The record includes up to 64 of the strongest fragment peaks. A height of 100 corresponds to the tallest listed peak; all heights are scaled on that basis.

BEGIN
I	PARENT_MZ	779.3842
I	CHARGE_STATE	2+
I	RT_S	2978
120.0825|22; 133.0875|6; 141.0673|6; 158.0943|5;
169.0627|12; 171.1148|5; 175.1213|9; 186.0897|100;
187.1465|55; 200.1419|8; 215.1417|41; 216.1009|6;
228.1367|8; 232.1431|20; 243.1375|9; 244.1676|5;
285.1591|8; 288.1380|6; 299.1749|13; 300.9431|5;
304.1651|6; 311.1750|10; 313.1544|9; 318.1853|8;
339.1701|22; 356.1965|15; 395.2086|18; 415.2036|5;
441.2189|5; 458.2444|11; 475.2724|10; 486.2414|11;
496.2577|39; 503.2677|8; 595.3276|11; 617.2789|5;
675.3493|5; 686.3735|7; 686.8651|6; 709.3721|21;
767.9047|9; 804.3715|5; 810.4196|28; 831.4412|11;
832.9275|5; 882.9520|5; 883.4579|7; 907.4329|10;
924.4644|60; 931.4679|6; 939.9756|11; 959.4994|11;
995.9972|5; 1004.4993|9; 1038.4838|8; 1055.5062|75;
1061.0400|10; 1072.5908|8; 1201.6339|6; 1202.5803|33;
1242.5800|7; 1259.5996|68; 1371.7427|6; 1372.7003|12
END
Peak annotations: 175.1213 y1 +R | 232.1431 y2 +G | 395.2086 y3 +Y | 496.2577 y4 +T | 595.3276 y5 +V | 709.3721 y6 +N | 810.4196 y7 +T | 924.4644 y8 +N | 1055.5062 y9 +M | 1202.5803 y10 +F | 1259.5996 y11 +G | 186.0897 b2 +AN | 299.1749 b3 +L | 356.1965 b4 +G | 503.2677 b5 +F | 907.4329 y8-17 | 1038.4838 y9-17 | 1242.5800 y11-17 | 169.0627 b2-17 | 339.1701 b4-17 | 486.2414 b5-17 | 617.2789 b6-17 | 158.0943 a2 | 475.2724 a5 | 171.1148 int LG | 200.1419 int NL-28 | 216.1009 int NT | 228.1367 int NL | 285.1591 int NLG | 318.1853 int LGF | 120.0825 imm. F
Best hit: ANLGFMNTNVTYGR [high]
Modified residues: none
Calculated monoisotopic mass: 1556.7406 Da
Cleavages seen: 12 of 13
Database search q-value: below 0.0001

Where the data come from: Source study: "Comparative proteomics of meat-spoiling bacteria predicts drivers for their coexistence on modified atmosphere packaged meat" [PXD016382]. Sample details: material: bacterial cells; medium: meat simulation medium; time: exponential growth phase. Digested with trypsin. Instrument = Q Exactive HF-X; fragmentation = HCD.